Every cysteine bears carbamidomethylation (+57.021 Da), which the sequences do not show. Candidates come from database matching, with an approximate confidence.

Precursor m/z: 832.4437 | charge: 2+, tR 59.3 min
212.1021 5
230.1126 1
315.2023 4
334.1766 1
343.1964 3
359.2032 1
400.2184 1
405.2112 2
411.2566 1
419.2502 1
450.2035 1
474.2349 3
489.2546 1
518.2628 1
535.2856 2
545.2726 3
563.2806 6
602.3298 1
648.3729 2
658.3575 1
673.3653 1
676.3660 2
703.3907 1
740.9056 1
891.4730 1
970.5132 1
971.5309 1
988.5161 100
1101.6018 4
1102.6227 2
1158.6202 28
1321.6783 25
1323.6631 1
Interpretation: ASAIYGIPSTTLWQR
Confidence: firm
Modifications: none
Chemical formula: C76H118N20O22
Intensity explained: 91%
Backbone bonds with an ion: 8 of 14
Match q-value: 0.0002
Precursor neutral mass: 1662.873 Da
Annotated peaks: 212.10 (b3-H2O), 230.11 (b3), 315.20 (a4), 334.18 (IYG internal), 343.20 (b4), 405.21 (AIYG internal), 489.25 (y3), 535.29 (a6), 545.27 (b6-H2O), 563.28 (b6), 648.37 (a7), 658.36 (b7-H2O), 676.37 (b7), 703.39 (y5), 891.47 (y7), 970.51 (y8-H2O), 988.52 (y8), 1101.60 (y9), 1158.62 (y10), 1321.68 (y11)

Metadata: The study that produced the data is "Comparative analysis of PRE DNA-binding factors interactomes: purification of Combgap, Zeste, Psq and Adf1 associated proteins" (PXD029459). The material is from Drosophila melanogaster. Recorded for this sample: strain: S2 cells; material: nuclear extract; extract: immunoprecipitation eluate. The protease here was trypsin. Acquired on Orbitrap Fusion Lumos.